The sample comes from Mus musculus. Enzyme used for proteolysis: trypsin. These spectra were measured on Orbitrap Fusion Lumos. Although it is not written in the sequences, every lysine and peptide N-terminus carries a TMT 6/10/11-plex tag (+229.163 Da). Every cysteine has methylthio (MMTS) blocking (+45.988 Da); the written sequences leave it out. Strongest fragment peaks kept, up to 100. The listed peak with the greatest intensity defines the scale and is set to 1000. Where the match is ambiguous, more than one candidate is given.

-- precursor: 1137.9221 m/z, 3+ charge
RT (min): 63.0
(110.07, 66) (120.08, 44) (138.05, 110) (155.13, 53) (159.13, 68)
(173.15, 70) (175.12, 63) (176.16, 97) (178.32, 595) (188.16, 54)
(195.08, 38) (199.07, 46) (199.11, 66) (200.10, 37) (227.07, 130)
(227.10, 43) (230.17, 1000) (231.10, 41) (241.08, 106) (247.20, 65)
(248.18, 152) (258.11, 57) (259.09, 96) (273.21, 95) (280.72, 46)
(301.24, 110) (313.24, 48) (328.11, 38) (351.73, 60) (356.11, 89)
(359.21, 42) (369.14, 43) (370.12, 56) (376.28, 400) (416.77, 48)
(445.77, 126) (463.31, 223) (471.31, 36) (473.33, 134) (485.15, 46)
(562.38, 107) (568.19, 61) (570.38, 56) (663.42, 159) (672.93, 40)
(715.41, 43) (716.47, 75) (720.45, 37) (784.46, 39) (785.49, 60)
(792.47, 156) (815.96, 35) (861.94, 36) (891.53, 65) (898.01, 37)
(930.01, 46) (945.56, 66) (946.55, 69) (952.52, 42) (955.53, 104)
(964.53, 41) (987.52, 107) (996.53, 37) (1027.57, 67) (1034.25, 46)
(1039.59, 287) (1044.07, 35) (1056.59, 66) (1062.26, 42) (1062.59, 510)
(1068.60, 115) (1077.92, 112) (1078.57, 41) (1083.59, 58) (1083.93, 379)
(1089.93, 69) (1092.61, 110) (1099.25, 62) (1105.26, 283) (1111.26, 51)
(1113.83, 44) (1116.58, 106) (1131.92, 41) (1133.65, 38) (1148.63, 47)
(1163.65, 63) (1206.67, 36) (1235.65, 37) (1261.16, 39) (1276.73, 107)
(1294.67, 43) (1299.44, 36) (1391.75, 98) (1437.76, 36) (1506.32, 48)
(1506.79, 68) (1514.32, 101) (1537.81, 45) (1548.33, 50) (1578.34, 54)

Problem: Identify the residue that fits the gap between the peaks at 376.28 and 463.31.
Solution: Gap: 87.03 | Match: serine (S) | Residue mass: 87.03

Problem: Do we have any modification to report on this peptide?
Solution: Yes. Reportable: phosphorylation on S3, oxidation on M5 and oxidation on M7.

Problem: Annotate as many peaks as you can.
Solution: whole tag (230.17), b1 (359.21), y1 (376.28), y2 (463.31), y3 (562.38), y4 (663.42), b2 (716.47), b3-H3PO4 (785.49), y5 (792.47), y6 (891.53), y8 (1092.61), precursor-H3PO4+++ (1105.26), precursor-CH4SO+++ (1116.58), precursor-H2O+++ (1131.92), y9 (1163.65), y10 (1276.73), y11 (1391.75), y12 (1506.79)

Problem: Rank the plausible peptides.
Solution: EKS(+79.97)EM(+15.99)KM(+15.99)EIDDLASNVETVSK
Certainty: very strong

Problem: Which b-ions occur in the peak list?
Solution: b1 and b2.

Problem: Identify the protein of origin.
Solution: Myosin-2 (Myh2, G3UW82), residues 1227 to 1247.

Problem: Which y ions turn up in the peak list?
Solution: y1, y2, y3, y4, y5, y6, y8, y9, y10, y11 and y12.

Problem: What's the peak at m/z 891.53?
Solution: m/z 891.53 is labelled y6, which refers to the last 6 residues (VETVSK), charge 1+.